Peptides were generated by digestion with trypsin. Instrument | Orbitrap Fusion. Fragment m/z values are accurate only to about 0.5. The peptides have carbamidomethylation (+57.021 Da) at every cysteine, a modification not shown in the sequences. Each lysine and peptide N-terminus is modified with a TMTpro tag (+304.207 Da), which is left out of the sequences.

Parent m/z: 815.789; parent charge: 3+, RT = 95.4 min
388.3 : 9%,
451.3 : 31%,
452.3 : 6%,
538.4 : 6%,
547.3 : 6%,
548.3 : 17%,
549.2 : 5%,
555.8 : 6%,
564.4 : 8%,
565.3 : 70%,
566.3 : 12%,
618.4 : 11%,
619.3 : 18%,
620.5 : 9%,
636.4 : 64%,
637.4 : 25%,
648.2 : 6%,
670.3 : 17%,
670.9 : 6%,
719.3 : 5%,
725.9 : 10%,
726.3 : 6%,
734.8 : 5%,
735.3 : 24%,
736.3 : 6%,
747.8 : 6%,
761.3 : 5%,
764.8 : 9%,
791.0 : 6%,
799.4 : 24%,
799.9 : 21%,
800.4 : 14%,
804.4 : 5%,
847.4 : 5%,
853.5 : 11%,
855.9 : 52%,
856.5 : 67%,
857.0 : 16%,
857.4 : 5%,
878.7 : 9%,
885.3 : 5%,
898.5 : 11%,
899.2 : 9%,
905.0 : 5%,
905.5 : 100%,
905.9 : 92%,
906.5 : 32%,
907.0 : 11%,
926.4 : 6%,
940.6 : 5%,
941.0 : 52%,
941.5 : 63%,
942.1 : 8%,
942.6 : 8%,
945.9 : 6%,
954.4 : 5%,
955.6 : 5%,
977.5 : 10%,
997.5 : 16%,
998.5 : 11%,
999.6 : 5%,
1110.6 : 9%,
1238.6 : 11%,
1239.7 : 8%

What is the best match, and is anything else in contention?
SQTNYVLQTEELVANK
Probability correct: 0.99

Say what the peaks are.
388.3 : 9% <?>,
451.3 : 31% <y1>,
452.3 : 6% <y1 13C>,
538.4 : 6% <?>,
547.3 : 6% <y2-18>,
548.3 : 17% <y2-17>,
549.2 : 5% <y2-17 13C>,
555.8 : 6% <?>,
564.4 : 8% <?>,
565.3 : 70% <y2>,
566.3 : 12% <y2 13C>,
618.4 : 11% <y3-18>,
619.3 : 18% <y3-17>,
620.5 : 9% <y3-17 13C>,
636.4 : 64% <y3>,
637.4 : 25% <y3 13C>,
648.2 : 6% <?>,
670.3 : 17% <b9^2>,
670.9 : 6% <?>,
719.3 : 5% <?>,
725.9 : 10% <b10-18^2>,
726.3 : 6% <?>,
734.8 : 5% <b10^2>,
735.3 : 24% <b4 or y4>,
736.3 : 6% <?>,
747.8 : 6% <?>,
761.3 : 5% <?>,
764.8 : 9% <?>,
791.0 : 6% <?>,
799.4 : 24% <b11^2>,
799.9 : 21% <?>,
800.4 : 14% <?>,
804.4 : 5% <?>,
847.4 : 5% <?>,
853.5 : 11% <?>,
855.9 : 52% <y12^2 or b12^2>,
856.5 : 67% <?>,
857.0 : 16% <?>,
857.4 : 5% <?>,
878.7 : 9% <?>,
885.3 : 5% <?>,
898.5 : 11% <b5>,
899.2 : 9% <?>,
905.0 : 5% <?>,
905.5 : 100% <b13^2>,
905.9 : 92% <?>,
906.5 : 32% <?>,
907.0 : 11% <?>,
926.4 : 6% <?>,
940.6 : 5% <?>,
941.0 : 52% <b14^2>,
941.5 : 63% <?>,
942.1 : 8% <?>,
942.6 : 8% <?>,
945.9 : 6% <?>,
954.4 : 5% <?>,
955.6 : 5% <?>,
977.5 : 10% <y6>,
997.5 : 16% <b6>,
998.5 : 11% <b6 13C>,
999.6 : 5% <?>,
1110.6 : 9% <b7>,
1238.6 : 11% <b8>,
1239.7 : 8% <b8 13C>

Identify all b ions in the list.
b5, b6, b7, b8, b9, b10, b11, b13 and b14.

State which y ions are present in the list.
y1, y2, y3 and y6.

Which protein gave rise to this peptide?
Semenogelin-2 (SEMG2, Q95196), residues 190 to 205; number of other genes with the same peptide: 1.

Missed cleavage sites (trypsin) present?
None were missed.